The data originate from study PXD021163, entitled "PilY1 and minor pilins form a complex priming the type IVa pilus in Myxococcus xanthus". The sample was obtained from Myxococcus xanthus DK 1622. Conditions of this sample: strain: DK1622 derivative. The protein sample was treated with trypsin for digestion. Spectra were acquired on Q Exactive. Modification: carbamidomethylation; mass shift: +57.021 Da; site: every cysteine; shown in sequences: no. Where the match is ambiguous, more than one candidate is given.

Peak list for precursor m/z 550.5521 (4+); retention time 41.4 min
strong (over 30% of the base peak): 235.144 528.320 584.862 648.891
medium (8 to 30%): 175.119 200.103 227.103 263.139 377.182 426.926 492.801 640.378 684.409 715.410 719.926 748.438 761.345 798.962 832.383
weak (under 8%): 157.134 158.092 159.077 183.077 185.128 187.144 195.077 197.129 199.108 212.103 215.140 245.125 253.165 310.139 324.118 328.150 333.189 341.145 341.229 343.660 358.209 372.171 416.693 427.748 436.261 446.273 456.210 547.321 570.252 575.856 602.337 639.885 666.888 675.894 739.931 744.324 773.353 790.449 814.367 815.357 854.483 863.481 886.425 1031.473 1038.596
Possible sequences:
- YVNPETGAAQLALRPATLASR, firm, 99%
Elemental formula: C96H159N29O30 | Intensity explained: 92% | Backbone bonds with an ion: 17 of 20 | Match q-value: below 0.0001 | Observed mass: 2198.179 Da | Residues the ladder does not order: Y1-V2, P15-A16, A19-S20
Interpreted peaks: 157.134 -> LA-CO internal, 158.092 -> y(1)-NH3, 159.077 -> TG internal, 175.119 -> y(1), 185.128 -> LA internal, 187.144 -> TL-CO internal, 197.129 -> TL-H2O internal, 199.108 -> PE-CO internal, 200.103 -> AQ internal, 212.103 -> NP internal, 215.140 -> TL internal, 227.103 -> PE internal, 235.144 -> a(2), 245.125 -> b(2)-H2O, 263.139 -> b(2), 310.139 -> PET-H2O internal, 328.150 -> PET internal, 333.189 -> y(3), 341.145 -> NPE internal, 341.229 -> ALR internal, 358.209 -> y(7)^2, 377.182 -> b(3), 427.748 -> y(8)-NH3^2, 436.261 -> y(8)^2, 446.273 -> y(4), 456.210 -> PETGA internal, 492.801 -> y(9)^2, 528.320 -> y(10)^2, 547.321 -> y(5), 575.856 -> y(11)-H2O^2, 584.862 -> y(11)^2, 639.885 -> y(12)-H2O^2, 640.378 -> y(12)-NH3^2, 648.891 -> y(12)^2, 675.894 -> y(13)-NH3^2, 684.409 -> y(13)^2, 715.410 -> y(7), 719.926 -> y(14)^2, 739.931 -> y(15)-NH3^2, 744.324 -> b(7)-NH3, 748.438 -> y(15)^2, 761.345 -> b(7), 790.449 -> y(16)-NH3^2, 798.962 -> y(16)^2, 814.367 -> b(8)-H2O, 815.357 -> b(8)-NH3, 832.383 -> b(8), 854.483 -> y(8)-NH3, 863.481 -> y(17)^2, 1031.473 -> b(10), 1038.596 -> y(10)-NH3